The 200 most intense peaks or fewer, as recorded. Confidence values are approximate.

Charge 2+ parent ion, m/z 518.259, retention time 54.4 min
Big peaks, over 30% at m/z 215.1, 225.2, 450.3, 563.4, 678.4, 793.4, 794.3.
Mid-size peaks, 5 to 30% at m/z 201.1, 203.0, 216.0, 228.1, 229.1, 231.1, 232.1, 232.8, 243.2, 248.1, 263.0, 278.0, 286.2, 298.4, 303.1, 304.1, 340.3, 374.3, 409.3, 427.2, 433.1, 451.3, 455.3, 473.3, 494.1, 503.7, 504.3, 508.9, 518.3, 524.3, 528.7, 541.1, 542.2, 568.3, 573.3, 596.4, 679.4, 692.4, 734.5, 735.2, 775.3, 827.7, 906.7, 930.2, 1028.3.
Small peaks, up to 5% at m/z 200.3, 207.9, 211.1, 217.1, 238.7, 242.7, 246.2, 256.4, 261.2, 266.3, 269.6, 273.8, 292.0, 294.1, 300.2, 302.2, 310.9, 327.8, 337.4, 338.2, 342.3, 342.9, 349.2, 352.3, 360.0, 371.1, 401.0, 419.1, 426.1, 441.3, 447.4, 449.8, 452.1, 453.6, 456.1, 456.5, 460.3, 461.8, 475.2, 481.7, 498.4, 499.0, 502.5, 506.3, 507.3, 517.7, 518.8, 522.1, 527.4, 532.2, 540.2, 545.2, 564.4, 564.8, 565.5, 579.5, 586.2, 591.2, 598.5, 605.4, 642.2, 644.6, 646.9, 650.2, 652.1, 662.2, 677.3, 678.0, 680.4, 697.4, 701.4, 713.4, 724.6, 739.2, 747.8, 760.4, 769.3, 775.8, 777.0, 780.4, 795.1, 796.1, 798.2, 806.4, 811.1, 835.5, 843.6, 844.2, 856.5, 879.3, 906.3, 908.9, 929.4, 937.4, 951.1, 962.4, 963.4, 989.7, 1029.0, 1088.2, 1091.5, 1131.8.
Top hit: EIDDIFAGR
Match confidence: near certain
Explained intensity: 47%
Bonds covered: 6 of 8
Residues the ladder does not order: E1-I2, G8-R9
Ions assigned: a(2) = 215.1, b(2)-H2O = 225.2, y(2) = 232.1, b(2) = 243.2, y(3) = 303.1, y(4) = 450.3, y(4) isotope = 451.3, b(4)-H2O = 455.3, b(4) = 473.3, y(5) = 563.4, y(5) isotope = 564.4, b(5)-H2O = 568.3, y(6) = 678.4, y(6) isotope = 679.4, y(7)-H2O = 775.3, y(7) = 793.4, y(7) isotope = 794.3

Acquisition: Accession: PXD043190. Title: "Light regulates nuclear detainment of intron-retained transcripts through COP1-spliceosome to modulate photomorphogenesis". The sample analysed here came from Arabidopsis thaliana. Sample details: genotype: DCS6 overexpression (YFP tag); treatment: immunoprecipitation bait DCS6 (YFP tag). The peptides result from digestion with trypsin. The spectra come from Orbitrap Fusion, and fragmentation was by HCD. Fragment m/z values are accurate only to about 0.5.